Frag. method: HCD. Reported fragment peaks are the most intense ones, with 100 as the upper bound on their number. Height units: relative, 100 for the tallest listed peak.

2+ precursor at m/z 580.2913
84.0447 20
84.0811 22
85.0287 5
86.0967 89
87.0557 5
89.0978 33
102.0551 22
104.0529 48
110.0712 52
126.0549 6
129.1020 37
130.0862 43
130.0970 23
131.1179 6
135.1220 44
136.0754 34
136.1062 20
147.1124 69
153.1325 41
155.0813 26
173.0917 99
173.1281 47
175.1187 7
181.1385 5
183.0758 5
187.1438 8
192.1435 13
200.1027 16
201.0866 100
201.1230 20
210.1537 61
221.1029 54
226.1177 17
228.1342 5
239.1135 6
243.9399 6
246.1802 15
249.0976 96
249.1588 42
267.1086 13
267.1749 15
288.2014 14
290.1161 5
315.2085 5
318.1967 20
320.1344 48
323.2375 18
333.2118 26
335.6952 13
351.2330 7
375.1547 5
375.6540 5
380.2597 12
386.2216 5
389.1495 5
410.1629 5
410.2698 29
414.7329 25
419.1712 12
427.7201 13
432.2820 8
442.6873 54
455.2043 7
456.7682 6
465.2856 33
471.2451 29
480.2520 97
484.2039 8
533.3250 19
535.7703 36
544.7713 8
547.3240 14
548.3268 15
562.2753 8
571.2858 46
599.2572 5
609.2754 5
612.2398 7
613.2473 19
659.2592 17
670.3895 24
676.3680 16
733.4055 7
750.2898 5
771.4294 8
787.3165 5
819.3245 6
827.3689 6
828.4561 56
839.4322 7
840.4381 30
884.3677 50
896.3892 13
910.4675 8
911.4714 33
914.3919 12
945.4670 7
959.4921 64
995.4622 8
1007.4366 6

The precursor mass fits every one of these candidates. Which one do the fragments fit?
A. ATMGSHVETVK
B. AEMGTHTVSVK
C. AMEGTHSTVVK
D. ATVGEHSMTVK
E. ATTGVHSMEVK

Pick B, AEMGTHTVSVK. In terms of matched b and y ions, the counts are 5 for A, 18 for B, 12 for C, 5 for D and 5 for E.

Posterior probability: 99%
Ions assigned: {"84.0447": "imm(E-H2O)", "84.0811": "imm(K-NH3)", "102.0551": "imm(E)", "104.0529": "imm(M)", "110.0712": "imm(H)", "129.1020": "y1-H2O+", "130.0862": "y1-NH3+", "147.1124": "y1+", "173.0917": "a2+", "183.0758": "b2-H2O+", "201.0866": "b2+", "246.1802": "y2+", "290.1161": "MGT internal", "315.2085": "y3-H2O+", "333.2118": "y3+", "335.6952": "y6++", "386.2216": "y7++", "389.1495": "b4+", "414.7329": "y8++", "432.2820": "y4+", "471.2451": "y9-H2O++", "480.2520": "y9++", "533.3250": "y5+", "535.7703": "y10-H2O++", "544.7713": "y10++", "571.2858": "parent-H2O++", "670.3895": "y6+", "771.4294": "y7+", "827.3689": "b8+", "828.4561": "y8+", "896.3892": "b9-H2O+", "914.3919": "b9+", "959.4921": "y9+", "995.4622": "b10-H2O+"}